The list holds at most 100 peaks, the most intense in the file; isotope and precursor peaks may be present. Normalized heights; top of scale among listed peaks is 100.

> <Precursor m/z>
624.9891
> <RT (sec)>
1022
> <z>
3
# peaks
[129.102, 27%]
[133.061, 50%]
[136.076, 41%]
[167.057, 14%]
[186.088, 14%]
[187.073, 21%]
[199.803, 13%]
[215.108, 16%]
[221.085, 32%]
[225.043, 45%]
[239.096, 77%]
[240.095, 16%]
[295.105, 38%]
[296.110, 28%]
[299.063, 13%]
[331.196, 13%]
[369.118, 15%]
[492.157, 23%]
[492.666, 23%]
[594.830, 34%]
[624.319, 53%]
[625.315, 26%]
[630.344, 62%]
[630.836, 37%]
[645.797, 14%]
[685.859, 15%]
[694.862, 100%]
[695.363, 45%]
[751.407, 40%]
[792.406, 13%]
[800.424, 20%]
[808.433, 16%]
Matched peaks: 331.196 [y6(2+)], 594.830 [y11(2+)], 630.344 [y12(2+) +A], 694.862 [y13(2+) +E], 751.407 [y14(2+) +L], 808.433 [y15(2+) +N], 187.073 [b2 +AD], 685.859 [y13-18(2+)], 240.095 [b3-18], 695.363 [y13(2+) 13C]
Ranking:
* ADANLEAGNVKETRASRA 90%
Modified residues: none
Elemental formula: C75H129N27O29
Share of listed intensity explained: 36%
From protein: Fibrillin-1 (FBN1, P35555)
Neutral mass: 1871.945 Da

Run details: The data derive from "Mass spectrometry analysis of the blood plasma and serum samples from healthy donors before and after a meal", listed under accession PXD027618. Sample: Homo sapiens. Sample details: material: blood serum; clinical group: healthy; extract: endogenous peptides (below 10 kDa ultrafiltrate, C18 desalted). A protease was not used on the sample before the peptides were measured. Note that the instrument was Q Exactive HF.